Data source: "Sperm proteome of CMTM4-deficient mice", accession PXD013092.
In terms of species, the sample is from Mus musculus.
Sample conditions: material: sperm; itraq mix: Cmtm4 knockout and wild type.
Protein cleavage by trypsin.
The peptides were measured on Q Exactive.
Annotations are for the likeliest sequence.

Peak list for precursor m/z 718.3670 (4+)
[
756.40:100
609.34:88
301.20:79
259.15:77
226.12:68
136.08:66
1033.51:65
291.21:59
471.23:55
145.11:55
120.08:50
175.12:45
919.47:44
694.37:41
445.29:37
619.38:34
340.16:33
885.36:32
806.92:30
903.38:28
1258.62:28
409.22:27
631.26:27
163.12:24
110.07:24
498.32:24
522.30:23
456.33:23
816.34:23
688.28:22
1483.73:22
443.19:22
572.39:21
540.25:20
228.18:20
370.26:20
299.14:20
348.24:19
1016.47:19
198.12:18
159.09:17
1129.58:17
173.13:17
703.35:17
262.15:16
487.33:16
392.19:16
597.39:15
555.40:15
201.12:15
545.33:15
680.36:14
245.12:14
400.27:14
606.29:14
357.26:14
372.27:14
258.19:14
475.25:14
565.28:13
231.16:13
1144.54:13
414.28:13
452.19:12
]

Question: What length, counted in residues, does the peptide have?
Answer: Peptide length = 22 residues.

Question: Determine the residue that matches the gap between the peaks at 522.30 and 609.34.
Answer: Observed 87.04, residue mass 87.03, matched to serine (S).

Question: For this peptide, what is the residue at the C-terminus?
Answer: Arginine, symbol R.

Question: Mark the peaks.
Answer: 175.12: y1 | 262.15: y2 | 409.22: y3 | 522.30: y4 | 609.34: y5 | 756.40: y6 | 919.47: y7 | 1033.51: y8 | 1258.62: y10 | 1483.73: y12 | 259.15: b1 | 471.23: b3 | 631.26: b4 | 688.28: b5 | 816.34: b6 | 903.38: b7 | 694.37: b10++ | 806.92: b12++ | 245.12: y2-NH3 | 392.19: y3-NH3 | 1144.54: y9-NH3 | 885.36: b7-H2O | 231.16: a1 | 173.13: SL-CO internal | 198.12: PQ-CO internal | 201.12: SL internal | 226.12: PQ internal | 340.16: PQN internal | 370.26: K[iTRAQ4plex]P internal | 372.27: VK[iTRAQ4plex] internal | 498.32: K[iTRAQ4plex]PQ internal | 572.39: SLVK[iTRAQ4plex] internal | 597.39: VK[iTRAQ4plex]PQ internal | 120.08: Imm-F | 136.08: Imm-Y | 145.11: whole tag

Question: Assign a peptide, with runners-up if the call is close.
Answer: [iTRAQ4plex]-NPDC[Carbamidomethyl]GQSLVK[iTRAQ4plex]PQPQNYFSLFSR
Reliability: 0.99

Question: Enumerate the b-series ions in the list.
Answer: b1, b3, b4, b5, b6, b7, b10 and b12.

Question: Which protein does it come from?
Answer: Ovochymase-2 (Ovch2, Q7M761), residues 30 to 51.